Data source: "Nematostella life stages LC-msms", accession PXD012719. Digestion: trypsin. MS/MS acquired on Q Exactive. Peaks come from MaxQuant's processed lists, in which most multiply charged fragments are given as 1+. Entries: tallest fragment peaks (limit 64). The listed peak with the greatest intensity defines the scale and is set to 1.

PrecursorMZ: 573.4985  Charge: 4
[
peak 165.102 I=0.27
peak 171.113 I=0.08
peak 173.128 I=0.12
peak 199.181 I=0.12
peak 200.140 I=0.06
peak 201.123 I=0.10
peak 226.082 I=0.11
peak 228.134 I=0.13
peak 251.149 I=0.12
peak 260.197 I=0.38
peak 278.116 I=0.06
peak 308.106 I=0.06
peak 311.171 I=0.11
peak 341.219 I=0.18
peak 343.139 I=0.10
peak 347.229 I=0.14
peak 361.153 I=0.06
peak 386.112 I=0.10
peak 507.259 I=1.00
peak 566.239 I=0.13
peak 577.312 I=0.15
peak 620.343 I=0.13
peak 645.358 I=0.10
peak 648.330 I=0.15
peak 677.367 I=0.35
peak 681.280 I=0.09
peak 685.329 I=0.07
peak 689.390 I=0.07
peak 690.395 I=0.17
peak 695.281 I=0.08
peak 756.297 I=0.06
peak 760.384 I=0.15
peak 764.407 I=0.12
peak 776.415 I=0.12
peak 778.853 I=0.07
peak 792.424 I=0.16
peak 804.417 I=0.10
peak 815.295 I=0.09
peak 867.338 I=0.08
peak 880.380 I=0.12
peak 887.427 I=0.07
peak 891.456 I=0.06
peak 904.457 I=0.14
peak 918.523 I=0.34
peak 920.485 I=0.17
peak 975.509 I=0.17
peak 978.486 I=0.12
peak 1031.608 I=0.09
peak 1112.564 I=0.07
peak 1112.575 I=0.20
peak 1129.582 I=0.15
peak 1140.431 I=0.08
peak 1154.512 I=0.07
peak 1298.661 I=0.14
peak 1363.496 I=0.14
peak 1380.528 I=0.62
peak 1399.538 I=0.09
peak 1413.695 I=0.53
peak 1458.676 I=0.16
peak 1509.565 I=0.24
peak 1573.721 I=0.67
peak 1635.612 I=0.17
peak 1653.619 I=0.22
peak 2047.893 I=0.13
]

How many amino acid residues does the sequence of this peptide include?
A total of 19 residues.

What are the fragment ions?
y2 260.197
y3 347.229
y4 507.259
y5 620.343
y6 677.367
y7 764.407
y12 1458.676
y13 1573.721
y15 2+ 880.380
y17 2047.893
y10-NH3 1154.512
y13-NH3 2+ 778.853
b2-H2O 226.082
b3-H2O 386.112
b7-H2O 815.295
b11-H2O 1380.528
b12-H2O 1509.565
b14-H2O 1653.619
GI internal 171.113
SL-CO internal 173.128
SL internal 201.123
IC[Carbamidomethyl]S internal 361.153
DMRY internal 566.239

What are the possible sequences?
1. ENC[Carbamidomethyl]KGEDMRYDESGIC[Carbamidomethyl]SLK [99%]